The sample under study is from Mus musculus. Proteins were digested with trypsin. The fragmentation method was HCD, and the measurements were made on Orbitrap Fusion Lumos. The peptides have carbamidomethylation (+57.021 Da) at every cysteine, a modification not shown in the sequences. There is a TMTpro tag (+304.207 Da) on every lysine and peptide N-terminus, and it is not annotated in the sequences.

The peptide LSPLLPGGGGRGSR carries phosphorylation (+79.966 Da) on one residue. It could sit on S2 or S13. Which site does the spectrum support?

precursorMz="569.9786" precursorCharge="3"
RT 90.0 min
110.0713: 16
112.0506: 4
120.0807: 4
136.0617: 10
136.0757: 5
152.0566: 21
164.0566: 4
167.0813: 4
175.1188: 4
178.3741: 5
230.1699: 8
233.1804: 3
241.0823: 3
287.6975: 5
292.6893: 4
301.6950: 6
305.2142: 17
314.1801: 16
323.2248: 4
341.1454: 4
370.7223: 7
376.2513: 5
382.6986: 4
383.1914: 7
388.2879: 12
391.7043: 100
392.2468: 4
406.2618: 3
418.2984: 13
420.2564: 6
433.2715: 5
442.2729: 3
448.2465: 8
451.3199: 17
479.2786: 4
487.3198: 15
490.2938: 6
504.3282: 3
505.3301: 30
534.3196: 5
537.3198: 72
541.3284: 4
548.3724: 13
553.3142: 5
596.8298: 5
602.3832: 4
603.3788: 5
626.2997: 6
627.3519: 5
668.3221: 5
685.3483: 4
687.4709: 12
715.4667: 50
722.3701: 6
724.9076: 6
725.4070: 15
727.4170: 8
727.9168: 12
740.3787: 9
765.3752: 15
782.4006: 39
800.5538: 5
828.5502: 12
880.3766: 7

S13 fits b_2 at 505.3301, b_4 at 715.4667 and b_5 at 828.5502; the alternative, S2, fails to. The site of modification is S13; the peptide is LSPLLPGGGGRGS[Phospho]R.

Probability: 99%
Interpreted peaks:
  175.1188 y_1
  880.3766 y_9
  418.2984 b_1
  505.3301 b_2
  602.3832 b_3
  715.4667 b_4
  828.5502 b_5
  685.3483 y_8-H3PO4
  782.4006 y_9-H3PO4
  391.7043 y_9-H3PO4^2+
  448.2465 y_10-H3PO4^2+
  553.3142 y_12-H3PO4^2+
  596.8298 y_13-H3PO4^2+
  487.3198 b_2-H2O
  687.4709 a_4
  800.5538 a_5
  537.3198 precursor-H3PO4^3+
  305.2142 whole tag